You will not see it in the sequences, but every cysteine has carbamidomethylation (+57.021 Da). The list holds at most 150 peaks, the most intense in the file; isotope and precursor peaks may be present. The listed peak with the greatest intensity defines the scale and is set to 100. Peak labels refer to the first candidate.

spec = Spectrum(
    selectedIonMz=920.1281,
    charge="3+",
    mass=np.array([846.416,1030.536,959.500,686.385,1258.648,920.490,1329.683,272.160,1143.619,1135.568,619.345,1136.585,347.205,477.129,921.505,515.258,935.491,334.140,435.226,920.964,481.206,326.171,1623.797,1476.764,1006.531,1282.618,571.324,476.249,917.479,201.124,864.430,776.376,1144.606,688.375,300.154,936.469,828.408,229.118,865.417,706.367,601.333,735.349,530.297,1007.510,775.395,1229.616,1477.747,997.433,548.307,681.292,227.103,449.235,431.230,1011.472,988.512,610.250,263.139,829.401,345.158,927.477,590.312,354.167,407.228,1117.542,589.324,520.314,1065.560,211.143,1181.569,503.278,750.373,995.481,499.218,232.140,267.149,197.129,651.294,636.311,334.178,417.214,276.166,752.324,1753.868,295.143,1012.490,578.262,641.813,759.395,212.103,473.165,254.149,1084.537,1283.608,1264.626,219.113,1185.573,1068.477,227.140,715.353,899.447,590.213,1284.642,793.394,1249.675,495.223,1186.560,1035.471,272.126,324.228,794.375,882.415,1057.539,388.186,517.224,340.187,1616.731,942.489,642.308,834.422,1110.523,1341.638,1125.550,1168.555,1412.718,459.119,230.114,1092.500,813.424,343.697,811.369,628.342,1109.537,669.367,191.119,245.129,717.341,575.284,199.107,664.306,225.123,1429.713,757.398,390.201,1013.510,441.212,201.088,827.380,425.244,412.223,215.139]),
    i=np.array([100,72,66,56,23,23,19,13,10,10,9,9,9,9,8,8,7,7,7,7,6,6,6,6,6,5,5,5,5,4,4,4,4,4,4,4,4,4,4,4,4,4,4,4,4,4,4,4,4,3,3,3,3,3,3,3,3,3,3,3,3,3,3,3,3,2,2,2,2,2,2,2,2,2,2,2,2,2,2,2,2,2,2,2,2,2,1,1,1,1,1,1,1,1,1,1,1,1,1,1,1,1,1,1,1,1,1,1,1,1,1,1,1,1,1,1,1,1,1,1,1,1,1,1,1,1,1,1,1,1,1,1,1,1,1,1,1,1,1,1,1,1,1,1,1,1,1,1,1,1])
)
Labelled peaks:
m/z 276.166: y2
m/z 347.205: y3
m/z 476.249: y4
m/z 589.324: y5
m/z 686.385: y6
m/z 343.697: y6²⁺
m/z 846.416: y7
m/z 959.500: y8
m/z 1030.536: y9
m/z 1143.619: y10
m/z 1258.648: y11
m/z 1329.683: y12
m/z 1476.764: y13
m/z 1623.797: y14
m/z 272.160: b3
m/z 435.226: b4
m/z 548.307: b5
m/z 619.345: b6
m/z 706.367: b7
m/z 793.394: b8
m/z 864.430: b9
m/z 935.491: b10
m/z 1006.531: b11
m/z 1135.568: b12
m/z 1282.618: b13
m/z 1429.713: b14
m/z 230.114: y4-NH3²⁺
m/z 571.324: y5-H2O
m/z 669.367: y6-NH3
m/z 828.408: y7-H2O
m/z 829.401: y7-NH3
m/z 942.489: y8-NH3
m/z 1013.510: y9-NH3
m/z 1284.642: y24-H2O²⁺
m/z 254.149: b3-H2O
m/z 417.214: b4-H2O
m/z 530.297: b5-H2O
m/z 601.333: b6-H2O
m/z 688.375: b7-H2O
m/z 775.395: b8-H2O
m/z 917.479: b10-H2O
m/z 988.512: b11-H2O
m/z 1117.542: b12-H2O
m/z 1264.626: b13-H2O
m/z 407.228: a4
m/z 520.314: a5
m/z 191.119: internal-FA-CO
m/z 201.088: internal-AE
m/z 201.124: internal-DI-CO
m/z 211.143: internal-PL
m/z 219.113: internal-FA
m/z 229.118: internal-DI
m/z 263.139: internal-VY
m/z 267.149: internal-FF-CO
m/z 272.126: internal-AAE
m/z 295.143: internal-FF
m/z 300.154: internal-ADI
m/z 334.140: internal-FAD
m/z 334.178: internal-AVY
m/z 340.187: internal-PLE
m/z 345.158: internal-ALC
m/z 481.206: internal-FFAD
m/z 495.223: internal-AEFF
Peptide candidates:
  TAVYLASSAAAEFFADIALCPLEATR (almost certain, 99%)
Mods: only the fixed ones; Formula: C124H192N30O39S; Calculated mass: 2757.3684 Da; Matched intensity: 72%; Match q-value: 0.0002; Protein: Mitochondrial phosphate carrier protein (SMACR_04143, A0A8S8ZS97); Protein positions: 127-152; Residues the ladder does not order: T1-V3, T25-R26

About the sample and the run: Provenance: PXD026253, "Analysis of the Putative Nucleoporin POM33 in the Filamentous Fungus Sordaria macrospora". This one is from Sordaria macrospora. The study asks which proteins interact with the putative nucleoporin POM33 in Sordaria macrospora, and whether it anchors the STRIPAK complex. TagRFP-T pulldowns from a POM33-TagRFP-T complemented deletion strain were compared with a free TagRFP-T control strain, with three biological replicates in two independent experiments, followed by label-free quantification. Recorded for this sample: material: mycelium; medium: biomalt maize medium (BMM), liquid; time: 3 days growth; extract: anti-TagRFP-T pulldown, in-gel tryptic digest. The peptides come from proteins digested with trypsin. Measured on Q Exactive HF. Note that fragments of known charge are reported as if singly charged.